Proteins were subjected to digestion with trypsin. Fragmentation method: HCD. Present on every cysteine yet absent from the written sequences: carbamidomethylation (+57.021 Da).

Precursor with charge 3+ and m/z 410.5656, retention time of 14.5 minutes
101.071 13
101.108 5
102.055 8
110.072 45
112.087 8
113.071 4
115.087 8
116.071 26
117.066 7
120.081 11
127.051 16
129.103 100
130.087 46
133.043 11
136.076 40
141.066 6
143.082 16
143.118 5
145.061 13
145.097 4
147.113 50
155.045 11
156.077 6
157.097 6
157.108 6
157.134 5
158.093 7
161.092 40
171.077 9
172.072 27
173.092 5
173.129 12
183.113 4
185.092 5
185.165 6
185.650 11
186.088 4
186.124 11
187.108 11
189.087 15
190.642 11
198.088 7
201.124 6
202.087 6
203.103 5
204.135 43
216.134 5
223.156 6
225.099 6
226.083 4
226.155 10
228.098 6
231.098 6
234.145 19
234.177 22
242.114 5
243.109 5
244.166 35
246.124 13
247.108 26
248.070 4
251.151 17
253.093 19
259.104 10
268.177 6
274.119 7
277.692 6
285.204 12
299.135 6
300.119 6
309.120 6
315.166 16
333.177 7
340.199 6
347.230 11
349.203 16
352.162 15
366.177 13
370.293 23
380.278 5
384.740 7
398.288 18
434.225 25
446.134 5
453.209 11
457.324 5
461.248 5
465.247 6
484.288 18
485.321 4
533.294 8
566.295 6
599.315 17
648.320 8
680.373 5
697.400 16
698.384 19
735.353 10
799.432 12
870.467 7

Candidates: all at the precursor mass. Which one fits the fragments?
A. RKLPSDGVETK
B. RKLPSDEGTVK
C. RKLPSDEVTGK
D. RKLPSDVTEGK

D

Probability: 99%
Fragment assignments: {"129.10": "y1-H2O", "147.11": "y1", "130.09": "y1-NH3", "204.14": "y2", "434.23": "y4", "370.29": "a3", "398.29": "b3", "349.20": "b6++", "697.40": "b6", "315.17": "y3-H2O", "285.20": "b2", "187.11": "y2-NH3", "186.12": "y2-H2O", "190.64": "b3-H2O++", "735.35": "y7", "648.32": "y6", "102.06": "immonium E", "112.09": "immonium R-NH3", "533.29": "y5", "333.18": "y3", "340.20": "b6-H2O++", "268.18": "b2-NH3", "300.12": "internal PSD", "101.11": "immonium K", "680.37": "b6-NH3", "380.28": "b3-H2O"}